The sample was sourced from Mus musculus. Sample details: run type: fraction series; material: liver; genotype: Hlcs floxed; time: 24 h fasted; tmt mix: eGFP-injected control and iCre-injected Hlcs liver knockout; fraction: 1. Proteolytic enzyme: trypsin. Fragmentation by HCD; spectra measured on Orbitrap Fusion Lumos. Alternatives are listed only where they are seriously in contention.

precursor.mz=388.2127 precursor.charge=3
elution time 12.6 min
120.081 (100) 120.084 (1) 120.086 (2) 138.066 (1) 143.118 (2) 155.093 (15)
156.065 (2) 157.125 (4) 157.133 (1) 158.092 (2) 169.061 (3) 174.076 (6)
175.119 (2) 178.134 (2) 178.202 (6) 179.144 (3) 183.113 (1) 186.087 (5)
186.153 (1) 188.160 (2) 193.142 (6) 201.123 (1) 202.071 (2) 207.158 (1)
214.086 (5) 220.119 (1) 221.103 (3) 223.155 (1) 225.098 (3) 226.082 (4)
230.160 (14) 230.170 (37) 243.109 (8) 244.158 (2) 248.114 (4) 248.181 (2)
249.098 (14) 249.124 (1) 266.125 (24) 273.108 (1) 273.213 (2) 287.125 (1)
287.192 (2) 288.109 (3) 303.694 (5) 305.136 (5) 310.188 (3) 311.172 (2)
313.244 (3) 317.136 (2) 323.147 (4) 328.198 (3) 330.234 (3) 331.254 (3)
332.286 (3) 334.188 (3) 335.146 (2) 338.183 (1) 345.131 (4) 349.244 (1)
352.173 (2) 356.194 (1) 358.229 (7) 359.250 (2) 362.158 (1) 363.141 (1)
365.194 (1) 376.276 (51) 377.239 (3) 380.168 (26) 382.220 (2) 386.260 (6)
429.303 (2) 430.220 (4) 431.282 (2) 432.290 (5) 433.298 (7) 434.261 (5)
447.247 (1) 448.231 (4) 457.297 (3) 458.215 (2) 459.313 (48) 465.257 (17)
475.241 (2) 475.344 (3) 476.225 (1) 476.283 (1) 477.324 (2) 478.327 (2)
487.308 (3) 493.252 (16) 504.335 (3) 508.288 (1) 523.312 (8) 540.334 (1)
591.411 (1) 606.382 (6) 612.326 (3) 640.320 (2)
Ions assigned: 120.081 = Imm-F | 376.276 = y1 | 459.313 = y2-CH4SO | 230.170 = intact tag | 380.168 = b4 | 266.125 = b2 | 465.257 = a5 | 493.252 = b5 | 249.098 = b2-NH3 | 523.312 = y2 | 243.109 = int(QGG) | 606.382 = y3-CH4SO | 305.136 = b3-H2O | 186.087 = int(QG) | 323.147 = b3 | 248.114 = b2-H2O | 612.326 = a6 | 640.320 = b6 | 352.173 = a4 | 475.241 = b5-H2O | 359.250 = y1-NH3 | 158.092 = int(QG-CO) | 476.225 = b5-NH3 | 356.194 = int(QGGL) | 362.158 = b4-H2O | 363.141 = b4-NH3
Best hit: HQGGLFM(+15.99)K(+229.16)
Probability: 0.99
Formula: C49[13C]4H84N13[15N]O13S
Theoretical neutral mass: 1161.6168 Da
Error: -0.4 ppm
Matched intensity: 64%
Organism: Mus musculus
Neutral mass: 1161.616 Da
Order not fixed by the main ion series: H1-Q2